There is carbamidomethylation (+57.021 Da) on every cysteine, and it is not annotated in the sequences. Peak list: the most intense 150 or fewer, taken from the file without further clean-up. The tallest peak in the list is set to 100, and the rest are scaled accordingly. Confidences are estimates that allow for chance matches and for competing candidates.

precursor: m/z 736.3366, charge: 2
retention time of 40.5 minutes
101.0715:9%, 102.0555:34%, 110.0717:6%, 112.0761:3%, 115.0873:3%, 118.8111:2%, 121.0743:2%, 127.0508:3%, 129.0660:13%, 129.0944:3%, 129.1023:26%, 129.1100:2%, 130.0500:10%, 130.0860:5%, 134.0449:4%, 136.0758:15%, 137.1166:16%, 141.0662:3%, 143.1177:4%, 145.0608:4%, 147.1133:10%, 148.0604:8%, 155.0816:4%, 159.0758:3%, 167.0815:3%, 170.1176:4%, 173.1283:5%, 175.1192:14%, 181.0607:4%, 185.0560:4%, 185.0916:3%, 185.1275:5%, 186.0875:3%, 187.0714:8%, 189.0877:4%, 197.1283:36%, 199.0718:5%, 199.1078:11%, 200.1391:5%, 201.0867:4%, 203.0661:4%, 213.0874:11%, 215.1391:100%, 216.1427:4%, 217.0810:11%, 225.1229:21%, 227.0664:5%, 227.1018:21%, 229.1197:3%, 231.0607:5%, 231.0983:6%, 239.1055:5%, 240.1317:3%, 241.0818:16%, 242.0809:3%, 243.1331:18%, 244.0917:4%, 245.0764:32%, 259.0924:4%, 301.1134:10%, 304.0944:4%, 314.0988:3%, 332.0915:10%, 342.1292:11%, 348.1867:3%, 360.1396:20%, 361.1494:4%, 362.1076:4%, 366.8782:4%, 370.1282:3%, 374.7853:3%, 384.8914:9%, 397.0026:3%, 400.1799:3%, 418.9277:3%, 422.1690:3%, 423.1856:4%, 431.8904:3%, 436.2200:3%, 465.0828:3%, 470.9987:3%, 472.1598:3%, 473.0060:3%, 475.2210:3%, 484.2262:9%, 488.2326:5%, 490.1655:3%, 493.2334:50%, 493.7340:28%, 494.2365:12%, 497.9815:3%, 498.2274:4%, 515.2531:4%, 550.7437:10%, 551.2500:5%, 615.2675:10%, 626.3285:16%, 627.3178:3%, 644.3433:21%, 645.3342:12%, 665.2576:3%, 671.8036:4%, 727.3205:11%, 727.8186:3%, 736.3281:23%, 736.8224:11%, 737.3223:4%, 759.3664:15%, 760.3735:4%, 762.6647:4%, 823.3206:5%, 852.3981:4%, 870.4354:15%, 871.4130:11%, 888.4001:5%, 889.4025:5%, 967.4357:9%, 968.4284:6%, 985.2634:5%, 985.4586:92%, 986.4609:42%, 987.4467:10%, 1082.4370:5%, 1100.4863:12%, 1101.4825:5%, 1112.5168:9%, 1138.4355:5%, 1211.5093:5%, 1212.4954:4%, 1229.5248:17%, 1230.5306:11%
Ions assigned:
- 134.0449: y1+
- 360.1396: y3+
- 488.2326: y4+
- 644.3433: y5+
- 759.3664: y6+
- 888.4001: y7+
- 985.4586: y8+
- 493.2334: y8++
- 1100.4863: y9+
- 550.7437: y9++
- 1229.5248: y10+
- 615.2675: y10++
- 671.8036: y11++
- 243.1331: b2+
- 1112.5168: b9+
- 245.0764: y2-H2O+
- 342.1292: y3-H2O+
- 626.3285: y5-H2O+
- 627.3178: y5-NH3+
- 967.4357: y8-H2O+
- 484.2262: y8-H2O++
- 1211.5093: y10-H2O+
- 1212.4954: y10-NH3+
- 225.1229: b2-H2O+
- 102.0555: a1+
- 215.1391: a2+
- 727.3205: precursor-H2O++
- 736.3281: precursor++
- 185.0916: internal DP-CO
- 199.1078: internal PE-CO
- 213.0874: internal DP
- 227.1018: internal PE
- 498.2274: internal PEDR
- 216.1427: a2+ isotope
- 493.7340: y8++ isotope
- 494.2365: y8++ 2nd isotope
- 551.2500: y9++ isotope
- 727.8186: precursor-H2O++ isotope
- 760.3735: y6+ isotope
- 889.4025: y7+ isotope
- 986.4609: y8+ isotope
- 1101.4825: y9+ isotope
- 1230.5306: y10+ isotope
Match: EIEDPEDRKPED
Confidence: 99%
Competing matches: none found
Monoisotopic mass: 1470.6474 Da; Precursor error: +7.6 ppm; Matched intensity: 58%; Bonds covered: 10 of 11; Protein match: Calnexin (CANX, P27824); Residues: 275-286; Measured neutral mass: 1470.659 Da

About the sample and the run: This sample is of Homo sapiens origin. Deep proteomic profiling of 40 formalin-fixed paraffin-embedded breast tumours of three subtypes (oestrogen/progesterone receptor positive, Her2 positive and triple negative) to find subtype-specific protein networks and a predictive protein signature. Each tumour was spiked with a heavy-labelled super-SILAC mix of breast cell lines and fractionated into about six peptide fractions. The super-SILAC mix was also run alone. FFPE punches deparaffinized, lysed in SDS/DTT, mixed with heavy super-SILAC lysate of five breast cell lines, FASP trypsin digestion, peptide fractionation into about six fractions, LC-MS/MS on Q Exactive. Experimental condition: material: breast tumour tissue (FFPE) spiked with super-SILAC mix. The experiment used HCD for fragmentation.